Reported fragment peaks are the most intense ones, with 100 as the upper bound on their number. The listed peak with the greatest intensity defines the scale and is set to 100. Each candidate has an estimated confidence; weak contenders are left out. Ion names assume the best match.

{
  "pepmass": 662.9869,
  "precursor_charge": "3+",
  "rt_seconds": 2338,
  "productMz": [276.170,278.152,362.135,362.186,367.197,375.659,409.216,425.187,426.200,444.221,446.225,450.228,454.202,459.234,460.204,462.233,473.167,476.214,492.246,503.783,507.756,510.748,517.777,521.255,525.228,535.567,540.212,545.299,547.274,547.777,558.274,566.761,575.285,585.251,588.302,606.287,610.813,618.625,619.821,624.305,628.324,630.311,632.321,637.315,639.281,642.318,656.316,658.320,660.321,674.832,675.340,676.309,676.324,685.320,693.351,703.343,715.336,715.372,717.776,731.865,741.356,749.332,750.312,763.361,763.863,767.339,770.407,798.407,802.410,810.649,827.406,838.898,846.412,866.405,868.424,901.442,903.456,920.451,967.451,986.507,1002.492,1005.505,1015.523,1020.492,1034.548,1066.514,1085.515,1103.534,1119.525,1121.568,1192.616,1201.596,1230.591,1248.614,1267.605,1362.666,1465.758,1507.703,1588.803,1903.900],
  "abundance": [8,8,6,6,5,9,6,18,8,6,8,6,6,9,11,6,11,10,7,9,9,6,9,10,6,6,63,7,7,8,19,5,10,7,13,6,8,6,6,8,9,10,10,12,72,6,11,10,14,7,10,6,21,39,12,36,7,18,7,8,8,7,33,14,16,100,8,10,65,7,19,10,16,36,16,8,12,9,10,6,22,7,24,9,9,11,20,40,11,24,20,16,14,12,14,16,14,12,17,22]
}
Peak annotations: internal-FK = 276.170, y2 = 278.152, internal-VDM[Oxidation] = 362.135, y6-NH3 2+ = 375.659, y3 = 425.187, b4-H2O = 444.221, internal-KDTT = 446.225, internal-DKDT = 460.204, b4 = 462.233, y4-CH4SO = 476.214, b9 2+ = 510.748, y4 = 540.212, y5-CH4SO = 575.285, b11 2+ = 610.813, y5 = 639.281, y11 2+ = 656.316, b6-H2O = 658.320, b12 2+ = 674.832, b12 2+ 13C = 675.340, b6 = 676.324, y6-CH4SO = 703.343, b13-H2O 2+ = 715.372, y6-H2O = 749.332, y6-NH3 = 750.312, y13 2+ = 763.361, y13 2+ 13C = 763.863, y6 = 767.339, y7-CH4SO = 802.410, y14 2+ = 827.406, y7 = 866.405, b8-H2O = 901.442, y8-CH4SO = 903.456, y8 = 967.451, b9-H2O = 1002.492, b9 = 1020.492, b10-H2O = 1103.534, y10-CH4SO = 1119.525, y13-H2O = 1507.703
Suggested sequence: ADFKVDKDTTVQVDM[Oxidation]MK [0.75]; or ADFKVDKDTTVQVDMM[Oxidation]K [0.20]
Same sequence; the site is what is uncertain.
Neutral mass: 1985.939 Da

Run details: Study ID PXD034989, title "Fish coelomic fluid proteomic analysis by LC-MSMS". Proteolysis was carried out with trypsin. Measurements were performed with timsTOF Pro as the instrument.